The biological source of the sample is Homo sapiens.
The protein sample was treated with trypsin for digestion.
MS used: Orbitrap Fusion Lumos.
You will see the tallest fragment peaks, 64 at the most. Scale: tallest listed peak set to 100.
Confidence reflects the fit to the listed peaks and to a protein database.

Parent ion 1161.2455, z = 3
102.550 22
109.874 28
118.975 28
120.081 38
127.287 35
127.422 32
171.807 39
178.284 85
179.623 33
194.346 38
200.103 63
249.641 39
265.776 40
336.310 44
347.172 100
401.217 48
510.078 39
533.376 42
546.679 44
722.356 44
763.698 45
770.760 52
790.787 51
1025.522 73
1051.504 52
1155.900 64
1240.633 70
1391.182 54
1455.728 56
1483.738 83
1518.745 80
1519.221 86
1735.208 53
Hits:
  QAFVAGGAGGGEPPHVPHHISDVLSDITYYVYK - tentative
Measured neutral mass: 3480.715 Da
Fragment annotation:
- 120.08: imm. F
- 200.10: b2
- 347.17: b3
- 1025.52: y17(2+)
- 1051.50: b22-NH3(2+)
- 1240.63: y21(2+)
- 1518.75: y29(2+)